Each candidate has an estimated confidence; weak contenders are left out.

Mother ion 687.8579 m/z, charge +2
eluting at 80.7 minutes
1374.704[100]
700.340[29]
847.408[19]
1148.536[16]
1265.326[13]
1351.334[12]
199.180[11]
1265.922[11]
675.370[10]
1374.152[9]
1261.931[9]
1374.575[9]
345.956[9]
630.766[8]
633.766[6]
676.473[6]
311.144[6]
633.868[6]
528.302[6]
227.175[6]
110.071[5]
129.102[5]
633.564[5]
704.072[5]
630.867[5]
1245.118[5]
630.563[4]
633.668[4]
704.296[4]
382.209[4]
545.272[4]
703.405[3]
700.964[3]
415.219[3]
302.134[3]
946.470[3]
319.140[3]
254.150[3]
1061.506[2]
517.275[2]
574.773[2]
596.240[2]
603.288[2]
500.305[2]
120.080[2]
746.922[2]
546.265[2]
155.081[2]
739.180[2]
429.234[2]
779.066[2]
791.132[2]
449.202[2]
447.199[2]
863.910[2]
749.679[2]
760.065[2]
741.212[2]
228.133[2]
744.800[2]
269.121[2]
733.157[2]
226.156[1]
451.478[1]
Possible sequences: {"LLSDVFPGVQYH": "confident"}
Formula: C65H95N15O18 | Matched intensity: 58% | Bonds covered: 9 of 11 | Neutral mass: 1373.701 Da | Stretches of unproven order: Y11-H12
Peaks accounted for:
* 110.07 = imm H
* 120.08 = imm F
* 199.18 = a2
* 227.18 = b2
* 254.15 = int(PGV)
* 302.13 = int(SDV)
* 319.14 = y2
* 382.21 = int(PGVQ)
* 415.22 = int(LSDV)
* 429.23 = b4
* 447.20 = y3
* 449.20 = int(SDVF)
* 500.31 = a5
* 528.30 = b5
* 545.27 = int(PGVQY)
* 546.27 = y4
* 574.77 = y10^2+
* 603.29 = y5
* 675.37 = b6
* 700.34 = y6
* 847.41 = y7
* 946.47 = y8
* 1061.51 = y9
* 1148.54 = y10
* 1374.70 = precursor

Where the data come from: The origin of the sample is Homo sapiens. Recorded for this sample: run type: fraction series; strain: SK-N-MC expressing HLA-A*02:01; material: cells; health: Ewing sarcoma; treatment: untreated; extract: HLA class I peptides (bb7.2 immunoprecipitation); fraction: 6. Was there a digestion step? No, the peptides were measured without protease treatment. The measurements were made on Orbitrap Fusion.